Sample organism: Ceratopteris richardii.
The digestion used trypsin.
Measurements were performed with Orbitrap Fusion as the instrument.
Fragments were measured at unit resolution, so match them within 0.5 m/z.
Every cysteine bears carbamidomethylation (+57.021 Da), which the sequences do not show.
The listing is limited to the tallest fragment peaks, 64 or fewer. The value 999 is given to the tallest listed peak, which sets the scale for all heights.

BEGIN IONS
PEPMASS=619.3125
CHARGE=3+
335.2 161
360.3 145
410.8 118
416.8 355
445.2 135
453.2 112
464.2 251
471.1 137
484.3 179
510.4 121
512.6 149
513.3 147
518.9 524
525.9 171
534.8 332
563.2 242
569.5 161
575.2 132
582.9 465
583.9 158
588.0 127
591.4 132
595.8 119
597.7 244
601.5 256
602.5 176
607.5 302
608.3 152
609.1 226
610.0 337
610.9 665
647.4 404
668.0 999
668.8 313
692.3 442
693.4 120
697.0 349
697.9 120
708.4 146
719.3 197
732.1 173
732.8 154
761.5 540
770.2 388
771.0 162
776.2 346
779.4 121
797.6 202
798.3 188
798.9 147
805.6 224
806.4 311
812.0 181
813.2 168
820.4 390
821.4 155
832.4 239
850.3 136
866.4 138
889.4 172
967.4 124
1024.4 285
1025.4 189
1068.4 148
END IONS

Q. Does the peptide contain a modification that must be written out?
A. Nope.

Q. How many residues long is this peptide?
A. Length: 16 residues.

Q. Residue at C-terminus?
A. It is lysine (K).

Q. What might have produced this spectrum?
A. IHQNPELGFQEVETSK (prob. 99%)

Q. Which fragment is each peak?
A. 761.5 b13(2+), 518.9 b9(2+), 582.9 b10(2+), 692.3 y6, 647.4 b11(2+), 820.4 y7, 416.8 b7(2+), 697.0 b12(2+), 1024.4 y9, 464.2 y4, 563.2 y5, 832.4 b7, 719.3 b6, 1025.4 y9 iso1, 812.0 b14(2+), 484.3 y8(2+), 889.4 b8, 569.5 y10(2+), 335.2 y3, 821.4 y7 iso1, 512.6 y9(2+), 360.3 b6(2+), 445.2 b8(2+), 967.4 y8, 693.4 y6 iso1, 410.8 y7(2+)

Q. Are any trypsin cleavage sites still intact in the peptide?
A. The peptide contains none.